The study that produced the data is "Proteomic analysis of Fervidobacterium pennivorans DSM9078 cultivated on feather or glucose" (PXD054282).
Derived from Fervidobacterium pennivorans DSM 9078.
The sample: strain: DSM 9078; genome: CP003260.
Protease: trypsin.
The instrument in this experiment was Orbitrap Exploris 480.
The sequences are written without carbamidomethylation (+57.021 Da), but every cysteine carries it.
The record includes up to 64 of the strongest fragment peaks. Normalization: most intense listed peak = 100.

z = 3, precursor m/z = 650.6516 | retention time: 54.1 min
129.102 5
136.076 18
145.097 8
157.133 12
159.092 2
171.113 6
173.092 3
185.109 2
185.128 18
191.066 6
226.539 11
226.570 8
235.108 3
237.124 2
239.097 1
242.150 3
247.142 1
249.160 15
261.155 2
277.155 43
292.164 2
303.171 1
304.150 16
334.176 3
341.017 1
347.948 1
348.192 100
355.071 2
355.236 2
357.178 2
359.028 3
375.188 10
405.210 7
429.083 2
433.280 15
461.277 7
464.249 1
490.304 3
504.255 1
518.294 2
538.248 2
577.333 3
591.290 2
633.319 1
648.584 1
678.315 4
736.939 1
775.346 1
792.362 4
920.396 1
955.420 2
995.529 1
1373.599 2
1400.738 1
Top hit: TAYKIPGYTYNSSGWNK [90%]
Chemical formula: C90H128N22O27 | Calculated monoisotopic mass: 1948.9319 Da | Precursor mass error: +0.5 ppm | Intensity explained: 16% | Bond coverage: 9 of 16 | Protein's organism: Fervidobacterium pennivorans | Neutral mass: 1948.933 Da
Peak assignments:
immonium Y: 136.076
a2: 145.097
y1-H2O: 129.102
y7: 792.362
y6: 678.315
b5: 577.333
b2: 173.092
y5: 591.290
immonium W: 159.092
y2: 261.155
y8: 955.420
y12: 1373.599
b4: 464.249
y7-NH3: 775.346
b9: 995.529
y4: 504.255